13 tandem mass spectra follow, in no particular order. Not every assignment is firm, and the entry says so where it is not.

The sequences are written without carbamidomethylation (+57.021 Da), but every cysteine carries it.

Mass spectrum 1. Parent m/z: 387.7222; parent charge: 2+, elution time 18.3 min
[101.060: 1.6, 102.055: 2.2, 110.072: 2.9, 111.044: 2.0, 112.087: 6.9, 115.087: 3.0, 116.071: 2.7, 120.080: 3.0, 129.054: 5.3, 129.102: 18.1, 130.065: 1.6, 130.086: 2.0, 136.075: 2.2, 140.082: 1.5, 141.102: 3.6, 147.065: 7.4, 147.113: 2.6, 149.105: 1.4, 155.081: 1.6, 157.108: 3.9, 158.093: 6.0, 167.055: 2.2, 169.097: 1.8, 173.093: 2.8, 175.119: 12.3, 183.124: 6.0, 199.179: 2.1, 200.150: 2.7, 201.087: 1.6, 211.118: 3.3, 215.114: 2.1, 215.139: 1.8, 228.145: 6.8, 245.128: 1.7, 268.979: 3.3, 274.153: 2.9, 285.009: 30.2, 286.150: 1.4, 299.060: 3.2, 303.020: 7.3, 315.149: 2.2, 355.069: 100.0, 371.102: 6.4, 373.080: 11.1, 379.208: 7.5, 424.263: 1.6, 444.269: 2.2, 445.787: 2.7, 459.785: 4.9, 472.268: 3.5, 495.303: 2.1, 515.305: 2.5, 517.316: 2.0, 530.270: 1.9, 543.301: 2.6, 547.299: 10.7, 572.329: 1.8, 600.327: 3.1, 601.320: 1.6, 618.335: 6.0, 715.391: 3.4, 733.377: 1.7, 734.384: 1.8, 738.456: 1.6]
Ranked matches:
1. RAPFAGR | 99%
PTMs: none | Backbone bonds with an ion: 5 of 6
Annotated peaks: immonium R-NH3 (112.09); immonium F (120.08); y1-H2O (157.11); y1-NH3 (158.09); y1 (175.12); a2 (200.15); b2-NH3 (211.12); y2-NH3 (215.11); b2 (228.15); y5++ (274.15); y3-NH3 (286.15); p-NH3++ (379.21); a4 (444.27); b4 (472.27); a5 (515.31); y5-NH3 (530.27); b5 (543.30); y5 (547.30); a6 (572.33); b6 (600.33); y6 (618.34)

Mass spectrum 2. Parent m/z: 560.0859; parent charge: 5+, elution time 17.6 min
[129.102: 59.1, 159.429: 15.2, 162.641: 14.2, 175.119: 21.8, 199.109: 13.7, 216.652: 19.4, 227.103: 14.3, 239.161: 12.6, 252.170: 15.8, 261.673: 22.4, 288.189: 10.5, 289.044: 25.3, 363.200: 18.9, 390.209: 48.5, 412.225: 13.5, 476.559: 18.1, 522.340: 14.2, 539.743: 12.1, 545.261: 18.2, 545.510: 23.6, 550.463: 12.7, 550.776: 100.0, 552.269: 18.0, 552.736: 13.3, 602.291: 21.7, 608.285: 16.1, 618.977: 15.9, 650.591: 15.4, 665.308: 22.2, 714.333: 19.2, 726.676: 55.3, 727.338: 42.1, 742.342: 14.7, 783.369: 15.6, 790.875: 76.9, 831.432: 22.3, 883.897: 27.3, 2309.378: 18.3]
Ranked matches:
1. KKPPPAPEGKGEPGPNDVRGGEPDGSAR | 90%
PTMs: none | Backbone bonds with an ion: 11 of 27
Annotated peaks: b2++ (129.10); y1 (175.12); internal-PE-CO (199.11); internal-PE (227.10); internal-PPPA (363.20); y4 (390.21); y11++ (550.78); y6 (602.29); y12++ (608.29); y13++ (665.31); y22+++ (726.68); y15++ (742.34); y16++ (790.88); y18++ (883.90)

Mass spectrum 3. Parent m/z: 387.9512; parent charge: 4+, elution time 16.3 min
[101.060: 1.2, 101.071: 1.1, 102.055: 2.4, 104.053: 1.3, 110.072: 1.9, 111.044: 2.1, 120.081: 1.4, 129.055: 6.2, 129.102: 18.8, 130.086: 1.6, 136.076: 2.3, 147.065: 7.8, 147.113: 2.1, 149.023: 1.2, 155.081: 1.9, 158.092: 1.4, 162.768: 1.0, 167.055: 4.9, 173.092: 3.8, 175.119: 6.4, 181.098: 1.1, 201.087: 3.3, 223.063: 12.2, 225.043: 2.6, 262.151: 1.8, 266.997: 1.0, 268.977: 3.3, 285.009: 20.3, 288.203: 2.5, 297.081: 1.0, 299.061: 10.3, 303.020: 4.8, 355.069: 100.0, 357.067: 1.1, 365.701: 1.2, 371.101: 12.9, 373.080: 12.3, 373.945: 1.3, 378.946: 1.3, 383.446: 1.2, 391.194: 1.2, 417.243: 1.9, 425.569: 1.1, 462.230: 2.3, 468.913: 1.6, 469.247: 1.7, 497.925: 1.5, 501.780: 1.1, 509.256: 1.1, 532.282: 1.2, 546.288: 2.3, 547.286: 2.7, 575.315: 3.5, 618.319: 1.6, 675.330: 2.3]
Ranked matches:
1. GSMRDKAKEEELR | 90%
PTMs: none | Backbone bonds with an ion: 8 of 12
Annotated peaks: immonium E (102.06); immonium M (104.05); y1-NH3 (158.09); y1 (175.12); y2 (288.20); p-H2O++++ (383.45); y3 (417.24); y11+++ (468.91); y11+++ iso1 (469.25); y12+++ (497.93); y8++ (501.78); y4 (546.29); b6 (675.33)

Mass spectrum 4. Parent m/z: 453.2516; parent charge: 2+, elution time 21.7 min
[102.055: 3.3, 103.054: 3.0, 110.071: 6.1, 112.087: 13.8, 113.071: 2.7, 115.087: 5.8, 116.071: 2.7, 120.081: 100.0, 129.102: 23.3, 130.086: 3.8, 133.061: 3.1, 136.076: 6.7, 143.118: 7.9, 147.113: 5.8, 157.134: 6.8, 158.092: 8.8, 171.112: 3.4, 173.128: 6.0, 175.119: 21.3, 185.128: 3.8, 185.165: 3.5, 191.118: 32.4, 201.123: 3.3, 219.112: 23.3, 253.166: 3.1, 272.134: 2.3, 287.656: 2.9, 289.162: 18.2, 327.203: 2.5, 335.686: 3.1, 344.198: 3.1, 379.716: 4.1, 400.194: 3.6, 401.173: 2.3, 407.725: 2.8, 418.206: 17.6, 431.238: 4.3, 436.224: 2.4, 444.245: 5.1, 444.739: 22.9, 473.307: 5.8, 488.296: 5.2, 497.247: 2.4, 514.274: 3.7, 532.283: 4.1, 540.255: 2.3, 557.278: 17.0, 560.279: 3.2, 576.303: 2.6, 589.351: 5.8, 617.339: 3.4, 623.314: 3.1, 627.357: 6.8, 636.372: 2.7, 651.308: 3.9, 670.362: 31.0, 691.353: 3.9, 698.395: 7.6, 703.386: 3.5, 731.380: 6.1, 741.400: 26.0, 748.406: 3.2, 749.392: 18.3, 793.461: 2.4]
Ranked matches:
1. KQNVFNR | 40%
Annotated peaks: immonium R-NH3 (112.09); immonium F (120.08); y1-NH3 (158.09); y1 (175.12); y2-NH3 (272.13); y2 (289.16); y3 (436.22); p-H2O++ (444.25); p-NH3++ (444.74); b5 (617.34); a6 (703.39); b6 (731.38)

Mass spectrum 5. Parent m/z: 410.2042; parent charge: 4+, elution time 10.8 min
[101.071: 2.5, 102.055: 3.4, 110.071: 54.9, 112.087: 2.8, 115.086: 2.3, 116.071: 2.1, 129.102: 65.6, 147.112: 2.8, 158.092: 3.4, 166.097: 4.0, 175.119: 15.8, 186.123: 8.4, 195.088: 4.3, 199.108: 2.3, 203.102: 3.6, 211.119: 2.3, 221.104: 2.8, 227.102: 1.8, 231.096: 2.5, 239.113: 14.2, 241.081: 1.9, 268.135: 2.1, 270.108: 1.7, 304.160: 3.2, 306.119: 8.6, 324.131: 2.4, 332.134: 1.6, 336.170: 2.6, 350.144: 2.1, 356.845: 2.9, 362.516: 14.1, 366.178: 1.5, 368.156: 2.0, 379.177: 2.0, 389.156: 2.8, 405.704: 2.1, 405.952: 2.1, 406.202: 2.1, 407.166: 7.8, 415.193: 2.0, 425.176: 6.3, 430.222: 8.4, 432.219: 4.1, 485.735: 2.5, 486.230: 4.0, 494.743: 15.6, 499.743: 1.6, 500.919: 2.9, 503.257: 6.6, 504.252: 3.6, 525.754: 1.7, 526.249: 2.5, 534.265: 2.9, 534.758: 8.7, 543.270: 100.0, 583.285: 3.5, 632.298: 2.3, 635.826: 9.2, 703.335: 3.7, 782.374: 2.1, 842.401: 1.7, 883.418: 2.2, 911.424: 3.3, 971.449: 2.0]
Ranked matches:
1. HTEGKPERAEAQER | 99%
PTMs: none | Backbone bonds with an ion: 13 of 13
Annotated peaks: immonium Q (101.07); immonium E (102.06); immonium H (110.07); immonium R-NH3 (112.09); y1-NH3 (158.09); y1 (175.12); internal-GK (186.12); internal-PE-CO (199.11); internal-TE-CO (203.10); a2 (211.12); b2-H2O (221.10); internal-PE (227.10); internal-TE (231.10); b2 (239.11); b5-H2O++ (268.14); y2 (304.16); b9+++ (336.17); b3-H2O (350.14); y9+++ (362.52); b3 (368.16); p-H2O++++ (405.70); p-NH3++++ (405.95); p-NH3++++ iso1 (406.20); b4-H2O (407.17); y3-NH3 (415.19); b4 (425.18); y7++ (430.22); y3 (432.22); y8-H2O++ (485.74); y4-NH3 (486.23); y8++ (494.74); y13+++ (500.92); y4 (503.26); y9-H2O++ (534.27); y9-NH3++ (534.76); y9++ (543.27); internal-PERAE (583.29); y5 (632.30); y11++ (635.83); y6 (703.34); y8-NH3 (971.45)

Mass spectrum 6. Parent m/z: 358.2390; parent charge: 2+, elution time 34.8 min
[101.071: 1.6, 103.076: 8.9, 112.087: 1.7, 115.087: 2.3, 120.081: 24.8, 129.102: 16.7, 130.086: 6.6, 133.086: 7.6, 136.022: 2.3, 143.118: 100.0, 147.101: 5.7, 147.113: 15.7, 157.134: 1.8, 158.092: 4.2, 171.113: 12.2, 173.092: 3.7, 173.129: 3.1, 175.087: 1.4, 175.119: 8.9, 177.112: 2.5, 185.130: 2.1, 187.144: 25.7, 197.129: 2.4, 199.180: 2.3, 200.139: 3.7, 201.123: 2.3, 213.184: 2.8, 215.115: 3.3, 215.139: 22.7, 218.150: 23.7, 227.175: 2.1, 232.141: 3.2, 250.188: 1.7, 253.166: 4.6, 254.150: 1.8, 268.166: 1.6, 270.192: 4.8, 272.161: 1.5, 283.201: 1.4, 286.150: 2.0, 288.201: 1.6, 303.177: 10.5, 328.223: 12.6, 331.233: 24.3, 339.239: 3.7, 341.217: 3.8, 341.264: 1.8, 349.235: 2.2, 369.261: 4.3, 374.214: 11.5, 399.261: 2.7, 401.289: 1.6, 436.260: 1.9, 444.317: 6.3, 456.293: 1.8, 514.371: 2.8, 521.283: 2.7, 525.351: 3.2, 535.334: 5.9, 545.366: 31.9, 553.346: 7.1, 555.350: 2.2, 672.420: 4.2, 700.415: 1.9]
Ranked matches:
1. TLGLAIK | 35%
2. TLGIALK | 35%
These differ only by I and L, which have the same mass.
Annotated peaks (top candidate): y1-H2O (129.10); y1-NH3 (130.09); y1 (147.11); a2 (187.14); b2-H2O (197.13); b2 (215.14); b3-H2O (254.15); b3 (272.16); y3 (331.23); p-H2O++ (349.24); y4 (444.32)

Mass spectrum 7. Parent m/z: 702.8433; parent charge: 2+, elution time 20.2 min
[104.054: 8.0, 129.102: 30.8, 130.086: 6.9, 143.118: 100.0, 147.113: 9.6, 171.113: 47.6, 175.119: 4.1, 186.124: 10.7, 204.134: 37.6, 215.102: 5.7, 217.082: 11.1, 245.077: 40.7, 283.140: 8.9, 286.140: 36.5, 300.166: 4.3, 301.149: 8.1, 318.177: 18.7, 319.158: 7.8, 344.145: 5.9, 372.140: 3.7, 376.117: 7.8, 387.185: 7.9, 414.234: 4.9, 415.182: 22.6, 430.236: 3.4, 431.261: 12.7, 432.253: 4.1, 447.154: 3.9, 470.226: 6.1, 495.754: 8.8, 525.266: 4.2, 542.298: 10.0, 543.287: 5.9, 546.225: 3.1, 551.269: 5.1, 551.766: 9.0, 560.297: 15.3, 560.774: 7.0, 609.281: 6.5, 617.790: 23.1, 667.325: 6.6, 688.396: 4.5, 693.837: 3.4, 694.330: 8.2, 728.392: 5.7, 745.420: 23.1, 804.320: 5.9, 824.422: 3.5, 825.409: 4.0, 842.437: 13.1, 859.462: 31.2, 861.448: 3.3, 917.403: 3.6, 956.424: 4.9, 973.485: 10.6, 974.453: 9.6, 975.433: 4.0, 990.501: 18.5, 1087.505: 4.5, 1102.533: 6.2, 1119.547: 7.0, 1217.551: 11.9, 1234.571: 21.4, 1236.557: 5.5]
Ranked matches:
1. AVDEMNGKELNGK | 99%
PTMs: none | Backbone bonds with an ion: 11 of 12
Annotated peaks: immonium M (104.05); y1-H2O (129.10); y1-NH3 (130.09); a2 (143.12); y1 (147.11); b2 (171.11); y2-H2O (186.12); y2 (204.13); internal-VD (215.10); internal-DE-CO (217.08); internal-DE (245.08); b3 (286.14); y3-H2O (300.17); y3-NH3 (301.15); y3 (318.18); internal-VDE (344.15); internal-DEM (376.12); a4 (387.19); y4-NH3 (414.23); b4 (415.18); y8++ (430.24); y4 (431.26); y9++ (495.75); y5-H2O (542.30); b5 (546.23); y10-H2O++ (551.27); y10-NH3++ (551.77); y11-NH3++ (609.28); y11++ (617.79); y12++ (667.33); y6 (688.40); p-H2O++ (693.84); p-NH3++ (694.33); y7-NH3 (728.39); y7 (745.42); y8-NH3 (842.44); y8 (859.46); y9-NH3 (973.49); y9 (990.50); b10 (1087.51); y10 (1119.55); y11-NH3 (1217.55); y11 (1234.57)

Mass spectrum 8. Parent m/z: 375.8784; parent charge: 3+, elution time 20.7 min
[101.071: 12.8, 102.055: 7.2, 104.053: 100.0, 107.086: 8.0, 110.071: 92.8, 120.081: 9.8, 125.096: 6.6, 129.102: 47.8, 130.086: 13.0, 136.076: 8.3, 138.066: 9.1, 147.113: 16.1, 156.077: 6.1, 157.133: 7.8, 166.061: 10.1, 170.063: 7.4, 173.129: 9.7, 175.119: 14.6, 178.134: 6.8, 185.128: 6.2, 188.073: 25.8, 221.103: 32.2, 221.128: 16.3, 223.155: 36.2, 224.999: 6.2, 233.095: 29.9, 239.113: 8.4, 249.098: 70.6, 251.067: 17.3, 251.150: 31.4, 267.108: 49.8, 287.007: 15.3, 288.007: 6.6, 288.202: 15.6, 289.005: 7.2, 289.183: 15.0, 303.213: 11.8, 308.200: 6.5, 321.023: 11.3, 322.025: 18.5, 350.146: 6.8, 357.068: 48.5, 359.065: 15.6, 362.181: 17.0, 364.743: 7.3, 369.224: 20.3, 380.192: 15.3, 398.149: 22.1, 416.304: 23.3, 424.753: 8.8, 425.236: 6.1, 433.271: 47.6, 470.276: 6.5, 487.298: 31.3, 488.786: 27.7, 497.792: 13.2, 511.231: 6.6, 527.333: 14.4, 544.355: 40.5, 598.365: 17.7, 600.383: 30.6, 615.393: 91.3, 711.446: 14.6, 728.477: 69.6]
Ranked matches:
1. MEHLAQLRK | 99%
PTMs: none | Backbone bonds with an ion: 7 of 8
Annotated peaks: immonium Q (101.07); immonium E (102.06); immonium M (104.05); immonium H (110.07); y1-H2O (129.10); y1-NH3 (130.09); y1 (147.11); internal-LA-CO (157.13); internal-LA (185.13); internal-HL-CO (223.16); a2 (233.10); internal-EH-CO (239.11); internal-EH-H2O (249.10); internal-HL (251.15); internal-EH (267.11); y7+++ (289.18); y2 (303.21); y5++ (308.20); internal-EHL-H2O (362.18); y6++ (364.74); internal-EHL (380.19); b3 (398.15); y7++ (433.27); y8-H2O++ (488.79); y8++ (497.79); b4 (511.23); y4-NH3 (527.33); y4 (544.36); y5-NH3 (598.37); y5 (615.39); y6-NH3 (711.45); y6 (728.48)

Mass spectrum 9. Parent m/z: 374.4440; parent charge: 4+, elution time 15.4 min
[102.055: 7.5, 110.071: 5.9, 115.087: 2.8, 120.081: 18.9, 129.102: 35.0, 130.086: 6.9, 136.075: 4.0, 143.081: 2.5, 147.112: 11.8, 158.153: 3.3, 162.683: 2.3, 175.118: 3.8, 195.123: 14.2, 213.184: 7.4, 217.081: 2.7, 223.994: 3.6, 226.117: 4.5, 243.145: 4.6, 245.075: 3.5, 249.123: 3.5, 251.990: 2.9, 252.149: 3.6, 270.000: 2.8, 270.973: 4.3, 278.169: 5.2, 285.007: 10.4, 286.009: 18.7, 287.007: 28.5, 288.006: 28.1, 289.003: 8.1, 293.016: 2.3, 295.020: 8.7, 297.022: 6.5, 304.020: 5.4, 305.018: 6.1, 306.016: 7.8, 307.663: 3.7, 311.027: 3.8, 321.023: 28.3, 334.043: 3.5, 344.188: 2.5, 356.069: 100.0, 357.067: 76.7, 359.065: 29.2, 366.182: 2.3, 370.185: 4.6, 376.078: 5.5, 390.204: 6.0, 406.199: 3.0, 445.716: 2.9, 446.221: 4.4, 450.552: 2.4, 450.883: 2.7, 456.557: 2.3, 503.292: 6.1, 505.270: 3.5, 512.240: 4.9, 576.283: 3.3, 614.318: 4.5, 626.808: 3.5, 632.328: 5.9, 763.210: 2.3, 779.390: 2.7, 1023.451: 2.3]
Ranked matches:
1. KNTKDEFEERAK | 99%
PTMs: none | Backbone bonds with an ion: 7 of 11
Annotated peaks: immonium E (102.06); immonium F (120.08); y1-H2O (129.10); y1-NH3 (130.09); y1 (147.11); b2-NH3 (226.12); b2 (243.15); y4++ (252.15); y5-H2O++ (307.66); b3 (344.19); p-NH3++++ (370.19); y6++ (390.20); y7-H2O++ (445.72); y7-NH3++ (446.22); y4 (503.29); y8++ (512.24); y9++ (576.28); y5-H2O (614.32); y10++ (626.81); y5 (632.33); y6 (779.39); y8 (1023.45)

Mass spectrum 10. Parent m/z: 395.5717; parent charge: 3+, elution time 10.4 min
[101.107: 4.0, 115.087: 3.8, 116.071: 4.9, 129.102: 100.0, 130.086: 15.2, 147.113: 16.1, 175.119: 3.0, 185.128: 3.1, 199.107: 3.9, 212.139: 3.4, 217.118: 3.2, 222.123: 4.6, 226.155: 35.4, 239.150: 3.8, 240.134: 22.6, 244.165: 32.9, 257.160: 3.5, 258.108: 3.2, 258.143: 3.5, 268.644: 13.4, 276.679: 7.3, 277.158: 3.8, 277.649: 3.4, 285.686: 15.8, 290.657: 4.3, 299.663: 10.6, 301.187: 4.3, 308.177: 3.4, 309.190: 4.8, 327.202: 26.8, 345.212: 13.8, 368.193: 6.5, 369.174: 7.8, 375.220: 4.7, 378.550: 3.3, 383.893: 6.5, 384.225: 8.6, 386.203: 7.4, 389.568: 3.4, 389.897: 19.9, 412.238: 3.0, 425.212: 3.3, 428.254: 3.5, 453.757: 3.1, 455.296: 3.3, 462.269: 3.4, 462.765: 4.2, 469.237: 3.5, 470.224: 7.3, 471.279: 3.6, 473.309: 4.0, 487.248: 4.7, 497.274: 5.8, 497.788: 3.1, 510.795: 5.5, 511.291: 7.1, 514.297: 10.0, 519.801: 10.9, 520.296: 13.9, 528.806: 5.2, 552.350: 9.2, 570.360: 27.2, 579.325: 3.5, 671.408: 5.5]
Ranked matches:
1. KQEKTPKTPK | 99%
PTMs: none | Backbone bonds with an ion: 9 of 9
Annotated peaks: a1 (101.11); y1-H2O (129.10); y1-NH3 (130.09); y1 (147.11); internal-TP (199.11); y2-H2O (226.16); b2-H2O (239.15); b2-NH3 (240.13); y2 (244.17); b2 (257.16); internal-QE (258.11); internal-EK (258.14); y5-H2O++ (276.68); y5++ (285.69); b5-NH3++ (299.66); b5++ (308.18); y3-H2O (327.20); y3 (345.21); b3-H2O (368.19); b3-NH3 (369.17); b3 (386.20); p-H2O+++ (389.57); p-NH3+++ (389.90); b7-NH3++ (412.24); y4-H2O (455.30); b8-H2O++ (462.27); b8-NH3++ (462.77); y4 (473.31); internal-QEKT (487.25); b4-NH3 (497.27); b9-H2O++ (510.80); b9-NH3++ (511.29); b4 (514.30); b9++ (519.80); y9-NH3++ (520.30); y9++ (528.81); y5-H2O (552.35); y5 (570.36); y6 (671.41)

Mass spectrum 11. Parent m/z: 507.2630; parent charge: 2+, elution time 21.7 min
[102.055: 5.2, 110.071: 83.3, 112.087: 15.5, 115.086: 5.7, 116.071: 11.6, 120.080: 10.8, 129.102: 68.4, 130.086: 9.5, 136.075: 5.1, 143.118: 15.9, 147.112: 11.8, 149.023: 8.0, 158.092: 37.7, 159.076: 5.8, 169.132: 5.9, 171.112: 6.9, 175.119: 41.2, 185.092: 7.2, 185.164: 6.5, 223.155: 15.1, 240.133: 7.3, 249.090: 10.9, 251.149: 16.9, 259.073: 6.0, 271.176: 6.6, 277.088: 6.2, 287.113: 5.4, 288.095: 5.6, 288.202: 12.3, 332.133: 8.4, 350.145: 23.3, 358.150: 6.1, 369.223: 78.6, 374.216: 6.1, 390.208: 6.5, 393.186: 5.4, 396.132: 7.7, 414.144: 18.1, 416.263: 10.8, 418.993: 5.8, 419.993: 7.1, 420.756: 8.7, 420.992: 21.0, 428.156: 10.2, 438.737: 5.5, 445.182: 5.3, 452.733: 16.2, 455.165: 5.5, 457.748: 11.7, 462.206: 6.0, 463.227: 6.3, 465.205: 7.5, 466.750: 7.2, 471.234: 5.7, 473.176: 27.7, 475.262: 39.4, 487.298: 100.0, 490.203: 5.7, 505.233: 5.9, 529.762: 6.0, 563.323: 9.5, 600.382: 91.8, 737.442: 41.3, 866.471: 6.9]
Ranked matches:
1. M[+15.9949]EHLAQLR | 99%
PTMs: oxidation on M1 | Backbone bonds with an ion: 6 of 7
Annotated peaks: immonium E (102.06); immonium H (110.07); immonium R-NH3 (112.09); y1-NH3 (158.09); y1 (175.12); internal-HL-CO (223.16); a2 (249.09); internal-HL (251.15); b2-H2O (259.07); y2-NH3 (271.18); b2 (277.09); y2 (288.20); b3-CH4SO (350.15); y6++ (369.22); b3-H2O (396.13); b3 (414.14); y3 (416.26); b4-CH4SO (463.23); p-CH4SO++ (475.26); y4 (487.30); y5 (600.38); y6 (737.44)

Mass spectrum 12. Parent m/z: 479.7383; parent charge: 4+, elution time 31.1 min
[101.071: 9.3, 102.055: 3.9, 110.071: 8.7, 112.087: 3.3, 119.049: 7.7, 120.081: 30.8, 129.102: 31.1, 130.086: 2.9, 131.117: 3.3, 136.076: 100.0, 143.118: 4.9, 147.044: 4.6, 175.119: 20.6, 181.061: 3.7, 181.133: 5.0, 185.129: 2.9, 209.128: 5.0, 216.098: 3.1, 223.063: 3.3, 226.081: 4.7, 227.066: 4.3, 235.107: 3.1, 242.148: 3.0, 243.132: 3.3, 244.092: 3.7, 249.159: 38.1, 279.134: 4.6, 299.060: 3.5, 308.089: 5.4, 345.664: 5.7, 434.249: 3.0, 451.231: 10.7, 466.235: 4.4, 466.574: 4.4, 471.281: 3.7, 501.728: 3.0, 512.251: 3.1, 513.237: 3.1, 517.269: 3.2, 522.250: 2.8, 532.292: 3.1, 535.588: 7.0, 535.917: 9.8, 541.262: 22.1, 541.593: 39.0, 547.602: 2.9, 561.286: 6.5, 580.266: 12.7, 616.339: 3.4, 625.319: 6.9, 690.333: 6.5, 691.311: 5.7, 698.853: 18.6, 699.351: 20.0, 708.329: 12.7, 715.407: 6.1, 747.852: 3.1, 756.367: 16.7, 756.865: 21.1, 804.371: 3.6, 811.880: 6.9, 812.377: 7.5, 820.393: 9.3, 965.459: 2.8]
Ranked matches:
1. YIQDFQREKQEFER | 99%
PTMs: none | Backbone bonds with an ion: 10 of 13
Annotated peaks: immonium Q (101.07); immonium E (102.06); immonium R-NH3 (112.09); immonium F (120.08); immonium Y (136.08); y1 (175.12); internal-QD-CO (216.10); internal-IQ (242.15); internal-QD (244.09); a2 (249.16); y5-H2O++ (345.66); y3 (451.23); y10+++ (466.24); y8++ (561.29); y4 (580.27); y9++ (625.32); y5-NH3 (691.31); y10++ (698.85); y10++ iso1 (699.35); y5 (708.33); y11-NH3++ (747.85); y11++ (756.37); y11++ iso1 (756.87); y12-NH3++ (811.88); y12-NH3++ iso1 (812.38); y12++ (820.39); y7 (965.46)

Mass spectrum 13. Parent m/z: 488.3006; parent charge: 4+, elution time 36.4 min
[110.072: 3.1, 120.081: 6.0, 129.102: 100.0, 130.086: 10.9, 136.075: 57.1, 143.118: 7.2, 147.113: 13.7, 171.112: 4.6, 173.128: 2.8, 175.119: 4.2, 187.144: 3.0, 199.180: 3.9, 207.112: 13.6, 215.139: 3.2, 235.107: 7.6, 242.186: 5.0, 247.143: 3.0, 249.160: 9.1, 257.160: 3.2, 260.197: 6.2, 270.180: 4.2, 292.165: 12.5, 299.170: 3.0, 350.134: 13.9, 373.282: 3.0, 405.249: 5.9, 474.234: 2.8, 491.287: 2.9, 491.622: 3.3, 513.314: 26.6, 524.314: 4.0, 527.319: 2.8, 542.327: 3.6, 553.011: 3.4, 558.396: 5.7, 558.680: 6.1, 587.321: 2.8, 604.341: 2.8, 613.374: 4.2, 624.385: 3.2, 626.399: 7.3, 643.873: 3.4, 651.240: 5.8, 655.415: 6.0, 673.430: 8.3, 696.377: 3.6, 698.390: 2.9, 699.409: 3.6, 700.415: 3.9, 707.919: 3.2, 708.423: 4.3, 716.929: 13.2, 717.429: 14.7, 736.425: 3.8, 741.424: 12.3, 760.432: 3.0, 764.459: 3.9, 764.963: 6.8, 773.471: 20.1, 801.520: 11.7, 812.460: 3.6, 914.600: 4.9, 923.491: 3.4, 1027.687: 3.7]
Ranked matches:
1. IYKIGQGYLIKDGKLIK | 99%
PTMs: none | Backbone bonds with an ion: 13 of 16
Annotated peaks: y1-H2O (129.10); y1-NH3 (130.09); immonium Y (136.08); y1 (147.11); y3++ (187.14); y2-H2O (242.19); a2 (249.16); y2 (260.20); internal-IGQ (299.17); y3 (373.28); b3 (405.25); y5 (558.40); y15+++ (558.68); y11++ (624.39); y6-H2O (655.42); y6 (673.43); y13-H2O++ (707.92); y13-NH3++ (708.42); y13++ (716.93); y13++ iso1 (717.43); b7 (760.43); y14-H2O++ (764.46); y14-NH3++ (764.96); y14++ (773.47); y7 (801.52); y8 (914.60); b8 (923.49); y9 (1027.69)

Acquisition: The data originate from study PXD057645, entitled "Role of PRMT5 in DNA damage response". The sample was prepared from Homo sapiens. Proteins were subjected to digestion with trypsin. Instrument: Orbitrap Exploris 240, HCD.